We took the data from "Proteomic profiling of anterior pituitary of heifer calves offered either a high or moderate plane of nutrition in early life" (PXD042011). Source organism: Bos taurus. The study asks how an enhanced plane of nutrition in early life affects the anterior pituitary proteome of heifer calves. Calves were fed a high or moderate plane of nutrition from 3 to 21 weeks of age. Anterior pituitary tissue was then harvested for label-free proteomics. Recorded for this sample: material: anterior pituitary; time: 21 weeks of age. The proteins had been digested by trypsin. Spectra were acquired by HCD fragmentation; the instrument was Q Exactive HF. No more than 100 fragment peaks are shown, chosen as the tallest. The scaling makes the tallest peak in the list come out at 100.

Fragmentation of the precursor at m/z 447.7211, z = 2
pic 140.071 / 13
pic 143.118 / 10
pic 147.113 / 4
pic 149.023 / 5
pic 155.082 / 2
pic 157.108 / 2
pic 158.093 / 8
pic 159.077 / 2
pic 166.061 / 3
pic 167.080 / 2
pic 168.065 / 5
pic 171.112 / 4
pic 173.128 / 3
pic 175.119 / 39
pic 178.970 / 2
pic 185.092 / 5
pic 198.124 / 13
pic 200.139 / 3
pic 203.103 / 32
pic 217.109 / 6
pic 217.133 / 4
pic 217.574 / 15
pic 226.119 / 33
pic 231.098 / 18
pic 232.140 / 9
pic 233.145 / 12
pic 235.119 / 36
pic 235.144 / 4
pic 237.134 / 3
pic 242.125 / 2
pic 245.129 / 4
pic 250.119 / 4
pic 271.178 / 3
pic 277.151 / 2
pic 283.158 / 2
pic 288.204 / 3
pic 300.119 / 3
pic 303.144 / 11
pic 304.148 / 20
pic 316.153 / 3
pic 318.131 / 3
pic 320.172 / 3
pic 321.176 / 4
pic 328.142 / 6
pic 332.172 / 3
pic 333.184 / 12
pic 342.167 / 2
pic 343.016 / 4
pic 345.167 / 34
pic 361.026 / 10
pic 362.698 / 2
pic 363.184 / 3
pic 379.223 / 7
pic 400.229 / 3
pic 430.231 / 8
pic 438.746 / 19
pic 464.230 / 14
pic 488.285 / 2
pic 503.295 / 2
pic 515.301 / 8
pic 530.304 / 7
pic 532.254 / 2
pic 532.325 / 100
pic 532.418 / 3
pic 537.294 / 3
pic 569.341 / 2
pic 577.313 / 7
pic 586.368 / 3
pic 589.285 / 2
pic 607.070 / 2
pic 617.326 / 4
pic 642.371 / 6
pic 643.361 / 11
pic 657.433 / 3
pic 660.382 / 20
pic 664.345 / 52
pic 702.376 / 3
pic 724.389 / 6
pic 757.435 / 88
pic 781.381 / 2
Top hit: TESLMSAR - 0.98
Modifications: none
Formula: C35H63N11O14S
Theoretical neutral mass: 893.4277 Da
Taxon: Bos taurus
Measured neutral mass: 893.428 Da
Order not fixed by the main ion series: T1-E2, M5-A7
Fragment assignments: 175.119 y1 +R, 464.230 y4 +MSA, 577.313 y5 +L, 664.345 y6 +S, 231.098 b2 +TE, 318.131 b3 +S, 157.108 y1-H2O, 158.093 y1-NH3, 300.119 b3-H2O, 203.103 a2